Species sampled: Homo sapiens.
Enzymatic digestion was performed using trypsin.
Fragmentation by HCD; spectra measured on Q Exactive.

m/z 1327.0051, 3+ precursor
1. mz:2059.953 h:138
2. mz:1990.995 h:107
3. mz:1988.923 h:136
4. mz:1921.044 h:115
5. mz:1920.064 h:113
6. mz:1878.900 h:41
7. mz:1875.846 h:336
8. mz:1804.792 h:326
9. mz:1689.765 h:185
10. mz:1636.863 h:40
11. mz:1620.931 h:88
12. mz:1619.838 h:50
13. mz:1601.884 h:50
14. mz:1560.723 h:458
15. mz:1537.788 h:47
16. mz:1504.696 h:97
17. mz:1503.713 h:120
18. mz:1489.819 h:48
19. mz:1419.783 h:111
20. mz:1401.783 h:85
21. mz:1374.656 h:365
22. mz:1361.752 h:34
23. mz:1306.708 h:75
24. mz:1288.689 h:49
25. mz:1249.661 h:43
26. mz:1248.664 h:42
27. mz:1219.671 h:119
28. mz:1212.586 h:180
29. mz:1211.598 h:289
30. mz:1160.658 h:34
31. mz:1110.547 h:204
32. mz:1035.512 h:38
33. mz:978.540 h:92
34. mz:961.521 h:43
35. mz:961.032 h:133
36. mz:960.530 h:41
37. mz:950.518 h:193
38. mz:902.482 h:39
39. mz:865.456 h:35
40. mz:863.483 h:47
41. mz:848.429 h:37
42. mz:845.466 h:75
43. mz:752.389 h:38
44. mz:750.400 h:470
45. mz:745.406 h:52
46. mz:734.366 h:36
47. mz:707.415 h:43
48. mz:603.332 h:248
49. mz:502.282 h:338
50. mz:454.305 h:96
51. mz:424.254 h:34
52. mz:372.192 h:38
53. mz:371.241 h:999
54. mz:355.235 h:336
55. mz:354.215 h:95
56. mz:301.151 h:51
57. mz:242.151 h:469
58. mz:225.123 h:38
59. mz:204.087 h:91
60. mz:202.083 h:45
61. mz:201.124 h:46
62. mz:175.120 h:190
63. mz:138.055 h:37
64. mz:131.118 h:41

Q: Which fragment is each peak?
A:
175.12: y(1)
371.24: y(3)
502.28: y(4)
603.33: y(5)
750.40: y(6)
863.48: y(7)
950.52: y(8)
1110.55: y(9)
1211.60: y(10)
1374.66: y(11)
1503.71: y(12)
1560.72: y(13)
1689.77: y(14)
1804.79: y(15)
1875.85: y(16)
1988.92: y(17)
2059.95: y(18)
242.15: b(2)
355.24: b(3)
454.31: b(4)
1219.67: b(11)
1306.71: b(12)
1419.78: b(13)
1920.06: b(18)
960.53: b(18)^2
354.22: y(3)-17
845.47: y(7)-18
225.12: b(2)-17
1288.69: b(12)-18
1401.78: b(13)-18
745.41: b(14)-17^2
1601.88: b(15)-18
902.48: b(17)-17^2
201.12: int VT
202.08: int SN
301.15: int SNV
372.19: int SNVA

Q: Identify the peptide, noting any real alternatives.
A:
1. IQLVTSTPHELSISISNVALADEGEYTC[+57.0215]SIFTMPVR (confident, 99%)

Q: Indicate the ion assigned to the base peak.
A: Identity of m/z 371.241: y(3) - the last 3 residues (PVR), charge 1+.

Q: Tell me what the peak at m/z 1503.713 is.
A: Ion y(12) is the peak at m/z 1503.713: the last 12 residues (EYTCSIFTMPVR), charge 1+.